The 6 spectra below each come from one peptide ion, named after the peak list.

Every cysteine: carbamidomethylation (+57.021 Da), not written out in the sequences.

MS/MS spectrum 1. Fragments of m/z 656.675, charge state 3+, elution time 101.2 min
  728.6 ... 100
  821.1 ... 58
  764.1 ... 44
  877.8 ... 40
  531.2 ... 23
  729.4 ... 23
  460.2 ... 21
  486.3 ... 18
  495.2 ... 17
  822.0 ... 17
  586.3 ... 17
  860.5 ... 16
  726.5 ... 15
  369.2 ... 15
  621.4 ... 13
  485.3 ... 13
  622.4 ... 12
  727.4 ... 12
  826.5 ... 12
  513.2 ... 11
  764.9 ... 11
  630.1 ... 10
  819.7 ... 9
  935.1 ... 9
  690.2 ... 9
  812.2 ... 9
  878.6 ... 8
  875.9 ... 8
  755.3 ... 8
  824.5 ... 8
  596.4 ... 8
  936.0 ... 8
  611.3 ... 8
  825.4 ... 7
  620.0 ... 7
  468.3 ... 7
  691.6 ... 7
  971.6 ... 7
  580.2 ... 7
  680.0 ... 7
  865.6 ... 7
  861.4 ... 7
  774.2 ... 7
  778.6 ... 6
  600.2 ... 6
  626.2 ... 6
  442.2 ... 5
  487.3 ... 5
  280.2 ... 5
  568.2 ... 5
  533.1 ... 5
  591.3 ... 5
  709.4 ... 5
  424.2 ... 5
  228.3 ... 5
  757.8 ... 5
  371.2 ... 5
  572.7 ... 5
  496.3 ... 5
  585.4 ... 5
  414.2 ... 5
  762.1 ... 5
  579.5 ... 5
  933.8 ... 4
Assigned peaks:
591.3 y(4)
860.5 y(7)
680.0 y(12)(2+)
728.6 y(13)(2+)
764.1 y(14)(2+)
821.1 y(15)(2+)
877.8 y(16)(2+)
935.1 y(17)(2+)
442.2 b(4)
513.2 b(5)
824.5 b(8)
424.2 b(4)-H2O
495.2 b(5)-H2O or y(8)(2+)
861.4 y(7) M+1
Shortlist:
* VDINAPDVGVQGPDWHLK(+8.01), probability 0.99
Formula: C82[13C]6H134N22[15N]2O27; Matched intensity: 42%; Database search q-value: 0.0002

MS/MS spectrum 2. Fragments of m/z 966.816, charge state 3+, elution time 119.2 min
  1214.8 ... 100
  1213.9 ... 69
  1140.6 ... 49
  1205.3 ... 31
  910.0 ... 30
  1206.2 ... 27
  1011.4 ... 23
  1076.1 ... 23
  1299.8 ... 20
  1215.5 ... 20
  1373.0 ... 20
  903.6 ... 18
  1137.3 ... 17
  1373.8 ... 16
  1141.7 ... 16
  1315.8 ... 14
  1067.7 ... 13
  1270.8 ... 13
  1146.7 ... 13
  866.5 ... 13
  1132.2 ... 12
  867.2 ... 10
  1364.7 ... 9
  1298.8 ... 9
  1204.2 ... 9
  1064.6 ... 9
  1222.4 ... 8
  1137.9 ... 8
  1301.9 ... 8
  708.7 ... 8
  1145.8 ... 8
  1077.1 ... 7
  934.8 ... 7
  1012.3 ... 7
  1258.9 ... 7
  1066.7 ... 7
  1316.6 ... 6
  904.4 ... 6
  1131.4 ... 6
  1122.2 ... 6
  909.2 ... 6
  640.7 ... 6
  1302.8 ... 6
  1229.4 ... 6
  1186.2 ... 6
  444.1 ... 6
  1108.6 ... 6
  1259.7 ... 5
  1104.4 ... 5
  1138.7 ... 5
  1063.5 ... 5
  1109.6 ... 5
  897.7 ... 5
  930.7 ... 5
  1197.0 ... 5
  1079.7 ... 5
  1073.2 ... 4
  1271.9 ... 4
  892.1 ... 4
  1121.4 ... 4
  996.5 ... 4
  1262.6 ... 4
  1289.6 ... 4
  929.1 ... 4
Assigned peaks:
1011.4 y(16)(2+)
1076.1 y(17)(2+)
1140.6 y(18)(2+)
1213.9 y(19)(2+)
1270.8 y(20)(2+)
866.5 y(21)(3+)
1315.8 b(22)(2+)
1373.0 b(23)(2+)
1205.3 y(19)-H2O(2+)
Shortlist:
* GDEGIFEESFIEER(+10.01)R(+10.01)QGLEQFINK(+8.01), probability 0.90
Formula: C108[13C]18H192N24[15N]10O43; Matched intensity: 31%; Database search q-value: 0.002

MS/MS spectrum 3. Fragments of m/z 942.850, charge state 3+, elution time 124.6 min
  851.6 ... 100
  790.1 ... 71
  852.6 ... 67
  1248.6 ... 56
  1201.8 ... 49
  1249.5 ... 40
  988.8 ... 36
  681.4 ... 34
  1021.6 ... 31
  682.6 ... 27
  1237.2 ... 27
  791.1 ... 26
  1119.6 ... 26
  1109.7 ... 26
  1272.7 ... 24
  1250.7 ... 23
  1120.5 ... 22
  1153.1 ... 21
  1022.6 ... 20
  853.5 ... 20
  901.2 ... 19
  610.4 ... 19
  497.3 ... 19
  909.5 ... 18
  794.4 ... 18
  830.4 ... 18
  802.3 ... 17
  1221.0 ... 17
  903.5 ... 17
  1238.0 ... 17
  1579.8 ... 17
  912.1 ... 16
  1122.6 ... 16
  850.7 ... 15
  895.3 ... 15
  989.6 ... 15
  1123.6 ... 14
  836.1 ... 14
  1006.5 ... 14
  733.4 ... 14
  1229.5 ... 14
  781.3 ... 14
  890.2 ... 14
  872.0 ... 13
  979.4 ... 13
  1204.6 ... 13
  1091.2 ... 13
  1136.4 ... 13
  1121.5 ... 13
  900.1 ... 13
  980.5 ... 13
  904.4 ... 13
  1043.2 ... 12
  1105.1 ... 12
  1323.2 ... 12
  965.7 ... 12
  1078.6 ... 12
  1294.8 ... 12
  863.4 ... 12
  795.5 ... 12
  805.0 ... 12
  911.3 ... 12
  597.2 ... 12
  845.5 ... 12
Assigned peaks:
497.3 y(5)
610.4 y(6)
681.4 y(7)
794.4 y(8)
851.6 y(9)
1021.6 y(11)
1122.6 y(12)
790.1 y(17)(2+)
911.3 y(19)(2+)
1221.0 y(25)(2+)
1006.5 b(10)
1119.6 b(11)
1248.6 b(12)
903.5 b(18)(2+)
988.8 b(20)(2+)
852.6 y(9) M+1
1022.6 y(11) M+1
1120.5 b(11) M+1
1123.6 y(12) M+1
1249.5 b(12) M+1
Shortlist:
* DGTLK(+8.01)PGDTIIEPTSGNTGIGLALAAAVR(+10.01), probability 0.90
Formula: C109[13C]12H206N28[15N]6O42; Matched intensity: 47%; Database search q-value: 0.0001

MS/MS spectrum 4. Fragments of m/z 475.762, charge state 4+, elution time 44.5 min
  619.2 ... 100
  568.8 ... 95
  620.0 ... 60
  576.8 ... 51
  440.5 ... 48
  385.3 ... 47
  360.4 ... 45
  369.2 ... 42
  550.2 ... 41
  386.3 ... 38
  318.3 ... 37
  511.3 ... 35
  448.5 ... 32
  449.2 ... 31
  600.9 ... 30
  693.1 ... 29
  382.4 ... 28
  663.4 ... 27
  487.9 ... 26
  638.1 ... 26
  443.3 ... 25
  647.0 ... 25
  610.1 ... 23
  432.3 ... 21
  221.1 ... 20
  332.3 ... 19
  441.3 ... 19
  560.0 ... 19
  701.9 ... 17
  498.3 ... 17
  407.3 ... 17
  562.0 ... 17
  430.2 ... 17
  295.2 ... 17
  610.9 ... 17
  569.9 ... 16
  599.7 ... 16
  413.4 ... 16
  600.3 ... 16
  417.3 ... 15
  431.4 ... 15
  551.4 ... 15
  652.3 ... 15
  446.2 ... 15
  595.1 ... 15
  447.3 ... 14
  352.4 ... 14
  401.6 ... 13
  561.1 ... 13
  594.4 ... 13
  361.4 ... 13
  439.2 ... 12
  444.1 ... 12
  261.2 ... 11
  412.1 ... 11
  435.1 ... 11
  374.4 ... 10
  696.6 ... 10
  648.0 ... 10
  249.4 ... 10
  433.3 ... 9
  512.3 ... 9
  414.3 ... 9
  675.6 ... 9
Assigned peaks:
385.3 y(3)
498.3 y(4)
511.3 y(9)(2+)
568.8 y(10)(2+)
619.2 y(11)(2+)
576.8 y(15)(3+)
550.2 b(5)
663.4 b(6)
332.3 b(6)(2+)
440.5 b(8)(2+)
701.9 b(13)(2+)
551.4 b(5) M+1
Shortlist:
* TAR(+10.01)PNITDNK(+8.01)DGTITVR(+10.01), probability 0.99
Formula: C59[13C]18H134N16[15N]10O28; Matched intensity: 34%; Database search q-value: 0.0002

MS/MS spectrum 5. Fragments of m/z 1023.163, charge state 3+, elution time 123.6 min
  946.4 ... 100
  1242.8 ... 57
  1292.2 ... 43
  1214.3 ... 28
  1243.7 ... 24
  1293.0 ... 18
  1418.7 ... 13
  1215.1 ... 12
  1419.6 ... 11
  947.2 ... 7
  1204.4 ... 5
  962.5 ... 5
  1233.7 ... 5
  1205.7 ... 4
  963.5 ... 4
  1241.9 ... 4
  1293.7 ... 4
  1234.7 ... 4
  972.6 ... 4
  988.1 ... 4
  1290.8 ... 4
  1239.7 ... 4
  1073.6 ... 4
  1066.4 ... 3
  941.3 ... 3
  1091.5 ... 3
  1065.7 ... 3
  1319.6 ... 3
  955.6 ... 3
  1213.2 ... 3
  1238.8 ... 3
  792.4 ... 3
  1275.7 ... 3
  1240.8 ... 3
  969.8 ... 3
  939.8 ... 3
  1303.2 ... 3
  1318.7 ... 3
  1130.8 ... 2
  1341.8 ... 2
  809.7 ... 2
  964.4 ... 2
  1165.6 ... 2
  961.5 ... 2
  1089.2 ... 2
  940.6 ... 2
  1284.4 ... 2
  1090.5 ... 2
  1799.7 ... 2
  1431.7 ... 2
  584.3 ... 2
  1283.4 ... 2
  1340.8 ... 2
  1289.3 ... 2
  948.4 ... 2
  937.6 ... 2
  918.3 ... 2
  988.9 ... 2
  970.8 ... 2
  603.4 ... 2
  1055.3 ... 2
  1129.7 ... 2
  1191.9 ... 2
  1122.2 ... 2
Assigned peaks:
603.4 y(5)
1340.8 y(11)
972.6 y(16)(2+)
1065.7 y(18)(2+)
1165.6 y(20)(2+)
1214.3 y(21)(2+)
1242.8 y(22)(2+)
1292.2 y(23)(2+)
1341.8 y(24)(2+)
1418.7 y(26)(2+)
946.4 y(26)(3+)
584.3 b(6)
Shortlist:
* CAPGVVGPAEADIDFDIIR(+10.01)NDNDTFTVK(+8.01), probability 0.90
Formula: C120[13C]12H205N29[15N]6O46S; Matched intensity: 55%; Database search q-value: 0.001

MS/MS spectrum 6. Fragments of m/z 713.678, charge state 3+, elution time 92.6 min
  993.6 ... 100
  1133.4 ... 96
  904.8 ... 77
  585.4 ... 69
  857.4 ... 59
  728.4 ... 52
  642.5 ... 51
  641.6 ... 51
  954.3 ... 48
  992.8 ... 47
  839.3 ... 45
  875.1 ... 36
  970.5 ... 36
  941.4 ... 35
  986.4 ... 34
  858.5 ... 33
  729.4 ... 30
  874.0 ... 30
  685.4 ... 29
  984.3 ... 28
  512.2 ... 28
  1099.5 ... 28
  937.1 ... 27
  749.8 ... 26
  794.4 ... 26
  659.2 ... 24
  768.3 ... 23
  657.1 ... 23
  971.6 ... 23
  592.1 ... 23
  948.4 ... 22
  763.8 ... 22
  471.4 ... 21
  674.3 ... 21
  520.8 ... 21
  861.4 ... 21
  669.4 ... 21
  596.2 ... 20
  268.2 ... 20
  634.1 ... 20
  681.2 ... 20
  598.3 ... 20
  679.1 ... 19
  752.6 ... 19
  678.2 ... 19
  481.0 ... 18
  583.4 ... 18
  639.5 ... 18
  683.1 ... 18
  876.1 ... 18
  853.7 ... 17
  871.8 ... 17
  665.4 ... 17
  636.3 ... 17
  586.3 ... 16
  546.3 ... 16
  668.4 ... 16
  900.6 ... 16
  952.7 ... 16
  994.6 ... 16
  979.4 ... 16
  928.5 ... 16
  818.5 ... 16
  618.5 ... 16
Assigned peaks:
512.2 y(4)
728.4 y(6)
857.4 y(7)
970.5 y(8)
1099.5 y(9)
794.4 b(8)
941.4 b(9)
471.4 b(9)(2+)
520.8 b(10)(2+)
585.4 b(11)(2+)
641.6 b(12)(2+)
749.8 b(14)(2+)
992.8 b(18)(2+)
729.4 y(6) M+1
858.5 y(7) M+1
971.6 y(8) M+1
Shortlist:
* EGR(+10.01)PSGEAFVELESEEEVK(+8.01), probability 0.99
Formula: C78[13C]12H141N17[15N]6O36; Matched intensity: 31%; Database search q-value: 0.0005

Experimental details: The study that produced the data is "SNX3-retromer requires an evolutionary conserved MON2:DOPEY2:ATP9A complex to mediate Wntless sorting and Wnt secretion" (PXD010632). In terms of species, the sample is from Homo sapiens. Conditions of this sample: strain: RPE-1; material: cell lysate; extract: GFP nanotrap immunoprecipitation; silac channels: GFP (light), GFP-SNX3 (medium), GFP-SNX12 (heavy). For digestion, trypsin was used. Peptides were fragmented with CID and the spectra were recorded on LTQ Orbitrap Velos. Fragment m/z values are accurate only to about 0.5.